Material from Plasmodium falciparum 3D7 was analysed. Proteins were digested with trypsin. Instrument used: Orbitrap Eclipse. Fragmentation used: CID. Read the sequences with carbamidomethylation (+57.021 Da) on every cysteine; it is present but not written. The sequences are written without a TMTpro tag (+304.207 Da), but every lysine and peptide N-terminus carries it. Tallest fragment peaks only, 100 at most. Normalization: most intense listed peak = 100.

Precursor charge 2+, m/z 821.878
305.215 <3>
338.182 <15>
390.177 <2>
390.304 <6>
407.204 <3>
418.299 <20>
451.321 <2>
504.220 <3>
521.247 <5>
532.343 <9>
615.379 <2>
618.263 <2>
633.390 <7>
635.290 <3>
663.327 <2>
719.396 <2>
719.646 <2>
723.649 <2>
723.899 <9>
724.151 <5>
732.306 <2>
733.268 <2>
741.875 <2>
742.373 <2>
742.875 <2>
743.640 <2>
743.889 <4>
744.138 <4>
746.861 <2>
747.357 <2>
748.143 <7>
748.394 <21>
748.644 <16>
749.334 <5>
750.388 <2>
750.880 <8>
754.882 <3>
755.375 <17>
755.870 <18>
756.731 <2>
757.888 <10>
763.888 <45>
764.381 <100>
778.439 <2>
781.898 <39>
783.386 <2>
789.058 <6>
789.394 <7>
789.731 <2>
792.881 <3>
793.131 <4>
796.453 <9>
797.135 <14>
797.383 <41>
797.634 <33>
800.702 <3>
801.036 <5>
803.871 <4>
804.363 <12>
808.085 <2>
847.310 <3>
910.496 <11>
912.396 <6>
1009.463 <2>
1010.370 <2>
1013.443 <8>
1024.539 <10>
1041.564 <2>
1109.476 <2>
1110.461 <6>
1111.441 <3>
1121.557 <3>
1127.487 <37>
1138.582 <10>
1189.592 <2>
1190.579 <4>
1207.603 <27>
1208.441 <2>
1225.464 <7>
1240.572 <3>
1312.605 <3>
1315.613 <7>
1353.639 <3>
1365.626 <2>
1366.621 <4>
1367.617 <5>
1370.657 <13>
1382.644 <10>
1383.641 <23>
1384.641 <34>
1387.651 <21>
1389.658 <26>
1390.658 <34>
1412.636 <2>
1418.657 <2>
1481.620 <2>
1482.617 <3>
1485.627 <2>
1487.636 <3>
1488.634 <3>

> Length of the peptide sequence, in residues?
Its length is 10 residues.

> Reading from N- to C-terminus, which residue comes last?
R, arginine.

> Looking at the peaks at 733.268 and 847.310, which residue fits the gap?
The peaks are 114.042 apart, matching asparagine (N) with residue mass 114.043.

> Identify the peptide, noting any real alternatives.
INTYNNNS[Phospho]YR
Conf.: almost certain

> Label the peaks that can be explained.
ion	m/z
y2	338.18
y5	733.27
y6	847.31
y7	1010.37
y9	1225.46
b1	418.30
b2	532.34
b3	633.39
b4	796.45
b5	910.50
b6	1024.54
b7	1138.58
y3-H3PO4	407.20
y4-H3PO4	521.25
y5-H3PO4	635.29
y6-H3PO4	749.33
y7-H3PO4	912.40
y8-H3PO4	1013.44
y9-H3PO4	1127.49
y9-NH3	1208.44
b3-H2O	615.38
b4-H2O	778.44
b7-NH3	1121.56
b8-H3PO4	1207.60
b9-H3PO4	1370.66
a1	390.30
tag ion	305.22

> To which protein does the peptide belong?
Protein CINCH (PF3D7_0407800, Q9U0K8), residues 1688 to 1697.

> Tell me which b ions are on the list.
b1, b2, b3, b4, b5, b6 and b7.

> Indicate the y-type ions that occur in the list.
y2, y5, y6, y7 and y9.